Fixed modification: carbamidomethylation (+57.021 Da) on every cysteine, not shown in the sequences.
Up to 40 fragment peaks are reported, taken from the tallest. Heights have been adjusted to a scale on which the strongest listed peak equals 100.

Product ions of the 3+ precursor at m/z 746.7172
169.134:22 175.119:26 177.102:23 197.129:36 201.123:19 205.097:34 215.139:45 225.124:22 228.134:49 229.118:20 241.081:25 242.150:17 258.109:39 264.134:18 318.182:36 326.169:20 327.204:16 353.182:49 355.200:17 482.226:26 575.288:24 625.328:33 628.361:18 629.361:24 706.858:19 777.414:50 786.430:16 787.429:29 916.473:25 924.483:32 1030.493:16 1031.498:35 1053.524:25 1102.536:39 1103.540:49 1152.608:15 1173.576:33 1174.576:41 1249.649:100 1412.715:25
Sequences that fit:
1. ELQEVVQYPVEFPEKFEK - strong, 90%
Chemical formula: C105H156N22O32
Theoretical neutral mass: 2237.1256 Da
Bond coverage: 6 of 17
Order not shown by the fragments: E1-Q7, P13-K18
Assigned peaks:
169.134 22 ?
175.119 26 ?
177.102 23 ?
197.129 36 ?
201.123 19 ?
205.097 34 ?
215.139 45 a(2)
225.124 22 b(2)-H2O
228.134 49 ?
229.118 20 ?
241.081 25 ?
242.150 17 ?
258.109 39 ?
264.134 18 ?
318.182 36 ?
326.169 20 int PVE
327.204 16 int VVQ
353.182 49 b(3)-H2O
355.200 17 int PEK
482.226 26 b(4)-H2O
575.288 24 ?
625.328 33 y(10)++
628.361 18 ?
629.361 24 ?
706.858 19 y(11)++
777.414 50 y(6)
786.430 16 ?
787.429 29 ?
916.473 25 ?
924.483 32 y(7)
1030.493 16 ?
1031.498 35 ?
1053.524 25 y(8)
1102.536 39 ?
1103.540 49 ?
1152.608 15 y(9)
1173.576 33 ?
1174.576 41 ?
1249.649 100 y(10)
1412.715 25 y(11)
Likely co-fragmented peptide: GFLAADESAGPWLR (2+), giving y(1) 175.119, b(2) 205.097, b(3) 318.182, y(5) 628.361, y(7) 786.430, y(9) 1030.493

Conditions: Sampled organism(s): Phaeocystis antarctica. Peptides were generated by digestion with trypsin. Instrument | Q Exactive.